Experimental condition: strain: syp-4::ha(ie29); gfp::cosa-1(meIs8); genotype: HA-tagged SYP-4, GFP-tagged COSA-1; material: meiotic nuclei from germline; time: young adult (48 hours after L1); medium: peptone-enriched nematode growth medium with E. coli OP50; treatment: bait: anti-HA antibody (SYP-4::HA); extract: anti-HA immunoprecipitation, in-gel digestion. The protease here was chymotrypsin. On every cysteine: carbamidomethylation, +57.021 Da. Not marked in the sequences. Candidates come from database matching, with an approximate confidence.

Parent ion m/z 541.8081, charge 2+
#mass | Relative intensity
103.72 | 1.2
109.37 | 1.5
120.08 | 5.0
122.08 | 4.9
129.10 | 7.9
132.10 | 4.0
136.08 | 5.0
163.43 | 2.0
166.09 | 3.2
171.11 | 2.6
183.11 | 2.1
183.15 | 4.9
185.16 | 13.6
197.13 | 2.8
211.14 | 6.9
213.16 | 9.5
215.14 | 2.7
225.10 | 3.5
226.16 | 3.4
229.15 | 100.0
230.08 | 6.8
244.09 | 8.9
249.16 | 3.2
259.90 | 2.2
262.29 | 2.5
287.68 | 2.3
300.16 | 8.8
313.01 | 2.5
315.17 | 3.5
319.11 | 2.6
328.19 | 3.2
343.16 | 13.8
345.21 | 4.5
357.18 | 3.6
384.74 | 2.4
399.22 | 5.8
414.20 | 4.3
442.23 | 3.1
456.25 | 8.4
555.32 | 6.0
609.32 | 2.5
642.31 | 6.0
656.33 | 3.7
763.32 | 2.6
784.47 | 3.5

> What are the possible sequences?
VIDQVAEVPL, probability 99%

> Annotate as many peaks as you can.
132.10 [y1], 229.15 [y2], 213.16 [b2], 328.19 [b3], 456.25 [b4], 555.32 [b5], 211.14 [y2-H2O], 609.32 [b6-NH3], 185.16 [a2], 171.11 [int(VA)], 197.13 [int(VP)], 244.09 [int(DQ)], 300.16 [int(VAE)], 343.16 [int(DQV)], 357.18 [int(IDQ)], 399.22 [int(VAEV)], 414.20 [int(DQVA)]

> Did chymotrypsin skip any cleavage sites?
Zero.

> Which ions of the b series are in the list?
b2, b3, b4 and b5.